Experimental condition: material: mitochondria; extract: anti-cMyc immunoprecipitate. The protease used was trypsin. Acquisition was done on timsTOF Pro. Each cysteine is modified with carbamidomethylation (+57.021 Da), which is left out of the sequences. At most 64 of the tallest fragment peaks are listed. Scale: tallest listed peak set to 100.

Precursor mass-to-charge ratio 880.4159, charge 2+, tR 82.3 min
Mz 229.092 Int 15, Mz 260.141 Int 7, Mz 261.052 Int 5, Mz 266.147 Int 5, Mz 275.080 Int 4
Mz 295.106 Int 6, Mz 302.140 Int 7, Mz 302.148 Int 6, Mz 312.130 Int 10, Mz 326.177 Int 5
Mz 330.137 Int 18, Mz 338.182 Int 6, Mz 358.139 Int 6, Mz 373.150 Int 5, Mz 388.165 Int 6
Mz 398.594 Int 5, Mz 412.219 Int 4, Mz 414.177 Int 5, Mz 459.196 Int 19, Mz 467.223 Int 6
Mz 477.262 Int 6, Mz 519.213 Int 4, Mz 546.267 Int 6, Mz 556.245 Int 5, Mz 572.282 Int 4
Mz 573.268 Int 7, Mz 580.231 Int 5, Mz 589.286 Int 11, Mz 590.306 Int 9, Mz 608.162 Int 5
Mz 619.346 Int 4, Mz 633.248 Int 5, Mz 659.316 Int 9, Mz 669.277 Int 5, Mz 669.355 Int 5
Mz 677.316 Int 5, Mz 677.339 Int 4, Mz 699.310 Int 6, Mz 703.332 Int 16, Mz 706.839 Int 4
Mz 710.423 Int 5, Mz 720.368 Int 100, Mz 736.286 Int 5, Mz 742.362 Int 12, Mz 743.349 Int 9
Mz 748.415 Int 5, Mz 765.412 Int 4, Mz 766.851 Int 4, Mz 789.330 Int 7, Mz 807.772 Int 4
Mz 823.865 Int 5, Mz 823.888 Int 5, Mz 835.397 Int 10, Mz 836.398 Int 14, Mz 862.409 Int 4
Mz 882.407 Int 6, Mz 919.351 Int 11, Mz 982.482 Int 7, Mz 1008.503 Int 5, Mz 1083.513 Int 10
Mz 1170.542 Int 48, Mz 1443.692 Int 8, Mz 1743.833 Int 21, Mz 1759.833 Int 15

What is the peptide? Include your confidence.
NNTFLSTFDPGVEYR
Chance of being right: 99%
Other candidates: none in contention

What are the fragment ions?
229.092 b2
302.148 a3
312.130 b3-H2O
330.137 b3
338.182 y2
459.196 b4-H2O
467.223 y3
572.282 b5-H2O
573.268 b5-NH3
659.316 b6-H2O
677.316 b6
703.332 y6-NH3
706.839 y12-H2O^2
720.368 y6
835.397 y7
1083.513 y9
1170.542 y10
1759.833 prec

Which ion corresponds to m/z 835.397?
mz=835.397; ion=y7; description=the last 7 residues (DPGVEYR), charge 1+

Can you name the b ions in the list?
b2, b3 and b6.

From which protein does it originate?
Inclusion body clearance protein IML2 (SPBC83.16c, O94699), residues 87 to 101.